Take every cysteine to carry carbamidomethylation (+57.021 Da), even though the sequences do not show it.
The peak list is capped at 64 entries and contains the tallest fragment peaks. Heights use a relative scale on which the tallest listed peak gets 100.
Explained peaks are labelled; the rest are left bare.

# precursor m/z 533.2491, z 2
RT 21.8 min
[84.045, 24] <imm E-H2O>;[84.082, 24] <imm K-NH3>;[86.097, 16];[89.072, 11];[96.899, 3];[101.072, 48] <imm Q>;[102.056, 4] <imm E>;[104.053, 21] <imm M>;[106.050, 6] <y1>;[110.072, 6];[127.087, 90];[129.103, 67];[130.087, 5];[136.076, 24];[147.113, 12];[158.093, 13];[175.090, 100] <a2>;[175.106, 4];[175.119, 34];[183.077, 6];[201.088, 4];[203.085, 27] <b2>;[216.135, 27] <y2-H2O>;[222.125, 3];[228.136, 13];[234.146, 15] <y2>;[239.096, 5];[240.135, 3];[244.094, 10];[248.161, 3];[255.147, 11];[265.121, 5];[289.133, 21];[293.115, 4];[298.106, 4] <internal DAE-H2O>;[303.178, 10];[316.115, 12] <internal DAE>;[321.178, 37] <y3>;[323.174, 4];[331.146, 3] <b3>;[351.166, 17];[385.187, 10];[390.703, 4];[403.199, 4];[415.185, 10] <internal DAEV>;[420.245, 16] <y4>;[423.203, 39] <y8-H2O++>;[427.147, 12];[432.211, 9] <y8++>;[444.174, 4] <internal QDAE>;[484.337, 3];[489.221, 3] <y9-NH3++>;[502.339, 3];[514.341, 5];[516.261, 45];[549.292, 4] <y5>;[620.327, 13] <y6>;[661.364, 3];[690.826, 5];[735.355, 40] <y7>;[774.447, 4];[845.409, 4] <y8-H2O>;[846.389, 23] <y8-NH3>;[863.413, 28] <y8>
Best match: AMQDAEVSKS
Match confidence: high, 99%
Next best: none
Formula: C42H72N12O18S | Calculated mass: 1064.4808 Da | Error: +2.6 ppm | Intensity explained: 52% | Bonds covered: 8 of 9 | Protein: Stress-70 protein, mitochondrial (Hspa9, P38647)

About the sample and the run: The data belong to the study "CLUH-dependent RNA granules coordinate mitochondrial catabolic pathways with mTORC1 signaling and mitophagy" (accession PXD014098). The material is from Mus musculus. Sample conditions: material: primary hepatocytes; genotype: liver-specific Cluh knockout. The peptides come from proteins digested with trypsin. Spectra were recorded on Q Exactive using HCD fragmentation.